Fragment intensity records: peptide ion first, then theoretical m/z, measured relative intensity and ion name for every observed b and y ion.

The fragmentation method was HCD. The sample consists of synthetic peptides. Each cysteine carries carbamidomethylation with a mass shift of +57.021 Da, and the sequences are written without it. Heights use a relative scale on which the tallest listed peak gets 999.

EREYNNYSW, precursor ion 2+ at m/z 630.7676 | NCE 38
1) 205.10   709 "y1"
2) 286.15   100 "b2"
3) 292.13   480 "y2"
4) 403.68   20 "b6 2+"
5) 415.19   80 "b3"
6) 485.21   20 "b7 2+"
7) 578.26   130 "b4"
8) 692.30   380 "b5"
9) 806.34   999 "b6"
10) 969.41   130 "b7"
11) 1056.44   90 "b8"

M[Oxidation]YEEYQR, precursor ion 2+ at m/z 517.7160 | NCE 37
1) 175.12   529 "y1"
2) 303.18   210 "y2"
3) 311.11   130 "b2"
4) 440.15   90 "b3"
5) 466.24   589 "y3"
6) 569.19   10 "b4"
7) 595.28   769 "y4"
8) 724.33   999 "y5"
9) 887.39   350 "y6"

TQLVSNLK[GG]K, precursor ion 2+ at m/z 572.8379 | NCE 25
1) 147.11   70 "y1"
2) 230.11   979 "b2"
3) 343.20   470 "b3"
4) 389.25   70 "y2"
5) 442.27   110 "b4"
6) 458.28   40 "y7 2+"
7) 502.33   50 "y3"
8) 522.31   40 "y8 2+"
9) 529.30   20 "b5"
10) 616.38   90 "y4"
11) 703.41   679 "y5"
12) 756.43   20 "b7"
13) 802.48   629 "y6"
14) 915.56   999 "y7"
15) 998.56   40 "b8"

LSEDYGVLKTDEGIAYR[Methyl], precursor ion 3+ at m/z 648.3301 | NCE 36
1) 189.13   210 "y1"
2) 201.12   250 "b2"
3) 352.20   80 "y2"
4) 423.24   240 "y3"
5) 445.19   60 "b4"
6) 533.78   240 "y9 2+"
7) 536.32   60 "y4"
8) 590.32   160 "y10 2+"
9) 593.34   360 "y5"
10) 639.86   40 "y11 2+"
11) 668.37   180 "y12 2+"
12) 722.38   420 "y6"
13) 749.90   180 "y13 2+"
14) 764.35   20 "b7"
15) 807.41   130 "y14 2+"
16) 837.41   340 "y7"
17) 871.93   90 "y15 2+"
18) 915.45   230 "y16 2+"
19) 938.46   999 "y8"
20) 1066.55   549 "y9"
21) 1179.64   430 "y10"
22) 1278.71   50 "y11"
23) 1335.73   110 "y12"
24) 1498.79   10 "y13"